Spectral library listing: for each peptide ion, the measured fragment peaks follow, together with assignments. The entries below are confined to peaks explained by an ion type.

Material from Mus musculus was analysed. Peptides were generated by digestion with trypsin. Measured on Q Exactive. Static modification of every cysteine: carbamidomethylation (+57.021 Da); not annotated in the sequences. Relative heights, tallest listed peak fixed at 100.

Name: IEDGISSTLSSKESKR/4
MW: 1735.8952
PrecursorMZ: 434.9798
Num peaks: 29
102.055 24 imm. E
112.087 12 imm. R-NH3
158.092 7 y1-NH3
175.119 79 y1
215.138 51 a2
240.134 7 GIS-H2O internal
243.134 31 b2
258.143 12 GIS internal
286.139 10 DGI internal
302.097 20 EDG internal
367.713 20 y6++
390.245 17 y3
411.227 100 y7++
415.182 31 b4
458.760 13 y8-H2O++
467.768 56 y8++
473.273 33 KESK internal
500.275 25 a5
509.287 15 y9-H2O++
518.295 41 y9++
519.291 40 y4
528.265 12 b5
561.807 43 y10++
596.322 15 y11-H2O++
605.325 66 y11++
647.383 17 y5
734.416 24 y6
821.445 71 y7
934.532 16 y8
ID confidence: very strong, 99%

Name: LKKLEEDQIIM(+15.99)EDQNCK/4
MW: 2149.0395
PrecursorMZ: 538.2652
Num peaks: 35
101.071 11 imm. Q
102.055 17 imm. E
129.102 100 y1-H2O
130.086 15 y1-NH3
133.043 6 imm. C(cam)
147.113 30 y1
242.187 11 b2
307.143 21 y2
355.124 2 EDQ-H2O internal
373.133 3 EDQ internal
392.112 3 M(+15.99)ED internal
404.160 6 y3-NH3
421.185 18 y3
428.744 7 b7++
483.764 10 b8-H2O++
484.260 11 b8-NH3++
492.772 45 b8++
522.266 3 prec-CH4SO++++
531.233 6 y4-H2O
532.220 20 y4-NH3
540.309 9 b9-H2O++
549.240 10 y4
605.856 6 b10++
612.406 3 b5
664.269 17 y5
741.455 3 b6
775.305 8 y6-H2O
776.296 2 y6-NH3
793.312 27 y6
876.353 12 y7-CH4SO
922.343 3 y7-H2O
940.343 16 y7
966.514 2 b8-H2O
984.530 21 b8
1097.619 8 b9
ID confidence: very strong, 99%

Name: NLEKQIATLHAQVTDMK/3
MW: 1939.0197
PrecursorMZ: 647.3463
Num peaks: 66
101.071 8 imm. Q
102.055 11 imm. E
104.053 14 imm. M
110.071 57 imm. H
129.102 81 y1-H2O
130.086 30 y1-NH3
147.113 55 y1
173.129 6 VT-CO internal
183.113 13 VT-H2O internal
185.129 3 IA internal
197.128 6 TL-H2O internal
200.103 6 AQ internal
200.139 90 a2
201.123 7 VT internal
209.103 5 HA internal
211.107 7 b2-NH3
214.154 7 QI-CO internal
215.139 6 TL internal
217.082 3 TD internal
228.134 48 b2
240.134 31 EK-H2O internal
242.149 6 QI internal
257.160 3 KQ internal
258.145 7 EK internal
260.142 7 y2-H2O
278.153 100 y2
299.170 5 AQV internal
340.150 3 b3-NH3
357.175 19 b3
368.193 3 EKQ-H2O internal
386.202 6 EKQ internal
393.178 6 y3
444.209 3 QVTD internal
465.228 23 y8++
494.224 11 y4
572.300 3 y10++
593.296 8 y5
595.319 5 b5-H2O
607.812 6 y11++
610.341 7 b11++
613.330 11 b5
641.674 3 prec-NH3+++
642.005 6 prec-NH3+++ isotope
664.357 8 y12++
674.371 11 b12++
704.330 7 y6-NH3
719.377 7 y13-H2O++
719.874 14 y13-NH3++
721.360 11 y6
723.898 3 b13++
726.418 9 b6
728.382 3 y13++
780.418 6 b7-NH3
792.399 38 y7
797.439 6 b7
823.437 9 b15-NH3++
831.945 20 b15++
856.949 12 y15++
898.489 7 b8
929.448 22 y8
994.564 3 b9-NH3
1011.581 7 b9
1042.525 5 y9
1143.589 6 y10
1214.631 11 y11
1327.688 5 y12
ID confidence: very strong, 99%